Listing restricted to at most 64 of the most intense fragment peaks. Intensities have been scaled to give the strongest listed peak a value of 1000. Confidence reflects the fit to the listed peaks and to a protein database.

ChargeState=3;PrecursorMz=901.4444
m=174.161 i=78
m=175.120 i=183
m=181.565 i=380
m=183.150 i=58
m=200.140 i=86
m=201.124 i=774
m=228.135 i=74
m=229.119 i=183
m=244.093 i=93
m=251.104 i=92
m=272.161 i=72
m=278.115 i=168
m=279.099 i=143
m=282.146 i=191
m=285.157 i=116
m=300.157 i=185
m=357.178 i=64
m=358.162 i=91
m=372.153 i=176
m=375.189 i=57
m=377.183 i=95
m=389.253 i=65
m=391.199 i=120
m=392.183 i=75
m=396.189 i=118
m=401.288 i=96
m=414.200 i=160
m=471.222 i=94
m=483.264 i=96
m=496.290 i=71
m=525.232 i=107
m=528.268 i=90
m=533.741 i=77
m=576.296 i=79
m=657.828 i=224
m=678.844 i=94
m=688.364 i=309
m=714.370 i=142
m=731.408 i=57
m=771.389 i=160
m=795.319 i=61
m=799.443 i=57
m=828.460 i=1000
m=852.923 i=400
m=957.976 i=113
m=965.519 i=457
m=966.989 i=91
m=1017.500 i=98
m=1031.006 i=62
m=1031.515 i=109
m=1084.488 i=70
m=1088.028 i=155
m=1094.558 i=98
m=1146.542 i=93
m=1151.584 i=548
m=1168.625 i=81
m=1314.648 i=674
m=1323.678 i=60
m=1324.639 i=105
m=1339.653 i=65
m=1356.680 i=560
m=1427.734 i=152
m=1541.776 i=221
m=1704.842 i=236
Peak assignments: 175.120: y1, 401.288: y3, 731.408: y6, 828.460: y7, 965.519: y8, 483.264: y8 2+, 1094.558: y9, 1151.584: y10, 576.296: y10 2+, 1314.648: y11, 657.828: y11 2+, 1427.734: y12, 714.370: y12 2+, 1541.776: y13, 771.389: y13 2+, 1704.842: y14, 852.923: y14 2+, 1031.006: y17 2+, 1088.028: y18 2+, 229.119: b2, 358.162: b3, 528.268: b4, 957.976: y16-NH3 2+, 201.124: a2, 200.140: QV-CO internal, 228.135: QV internal, 244.093: NE internal, 272.161: EK[+42.0106]-CO internal, 278.115: YN internal, 282.146: EK[+42.0106]-H2O internal, 285.157: K[+42.0106]N internal, 300.157: EK[+42.0106] internal, 357.178: EQV internal, 372.153: NEQ internal, 377.183: VYN internal, 391.199: QVY internal, 396.189: EK[+42.0106]N-H2O internal, 414.200: EK[+42.0106]N internal, 471.222: NEQV internal, 1031.515: y17 2+ 13C
Candidates:
  DIEK[+42.0106]NEQVYNIYGEHPNSELLR (prob. 0.99)
PTMs: acetylation on K4
Formula: C118H180N32O41
Monoisotopic mass: 2701.2984 Da
Cleavages seen: 15 of 21
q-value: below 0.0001
Source protein: Ribosomal lysine N-methyltransferase 4 (RKM4, Q12504)
Protein positions: 253-274
Organism: Saccharomyces cerevisiae

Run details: Organism: Saccharomyces cerevisiae. Sample details: material: cells; medium: medium lacking leucine and uracil. Digestion protease: trypsin. Instrument and fragmentation method: Orbitrap Eclipse, HCD.